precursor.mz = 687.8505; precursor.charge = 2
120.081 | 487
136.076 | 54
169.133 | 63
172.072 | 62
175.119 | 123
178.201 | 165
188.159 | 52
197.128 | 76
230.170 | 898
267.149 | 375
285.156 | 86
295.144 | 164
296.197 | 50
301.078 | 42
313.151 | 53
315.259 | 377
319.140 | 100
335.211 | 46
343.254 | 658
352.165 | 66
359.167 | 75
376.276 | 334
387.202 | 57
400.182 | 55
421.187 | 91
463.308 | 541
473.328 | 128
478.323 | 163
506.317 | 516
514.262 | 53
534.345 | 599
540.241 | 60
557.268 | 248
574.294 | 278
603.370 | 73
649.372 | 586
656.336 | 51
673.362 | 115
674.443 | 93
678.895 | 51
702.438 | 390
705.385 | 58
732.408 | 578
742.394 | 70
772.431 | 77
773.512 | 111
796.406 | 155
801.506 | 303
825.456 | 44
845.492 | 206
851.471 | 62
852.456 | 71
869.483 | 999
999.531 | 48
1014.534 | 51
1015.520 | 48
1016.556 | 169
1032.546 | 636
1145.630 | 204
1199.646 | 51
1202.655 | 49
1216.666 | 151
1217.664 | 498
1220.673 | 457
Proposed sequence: FFGNLM[+15.9949]DASK[+229.1629] 99%
Mods: oxidation on M6 and a TMT 6/10/11-plex tag on K10
Elemental formula: C59[13C]4H96N13[15N]O18S
Mass error: +0.9 ppm
Explained intensity: 39%
Cleavages seen: 7 of 9
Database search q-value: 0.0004
Protein: Phosphoglucomutase-1 (Pgm1, Q9D0F9)
Protein's organism: Mus musculus
Measured neutral mass: 1373.686 Da
Order not fixed by the main ion series: N4-L5
What each peak is: y1 +K[+229.1629] at 376.28, y2 +S at 463.31, y3 +A at 534.35, y4 +D at 649.37, y5 +M[+15.9949] at 796.41, b2 +FF at 295.14, b3 +G at 352.17, y5-CH4SO at 732.41, y6-CH4SO at 845.49, y8-CH4SO at 1016.56, a2 at 267.15, GNL internal at 285.16, FGN internal at 319.14, imm F at 120.08, cleaved tag at 230.17

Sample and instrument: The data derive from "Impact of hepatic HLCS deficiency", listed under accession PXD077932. The sample was obtained from Mus musculus. Sample details: run type: fraction series; material: liver; genotype: Hlcs floxed; time: 24 h fasted; tmt mix: eGFP-injected control and iCre-injected Hlcs liver knockout; fraction: 9. Proteins were proteolysed with trypsin. Acquired on Orbitrap Fusion Lumos with HCD.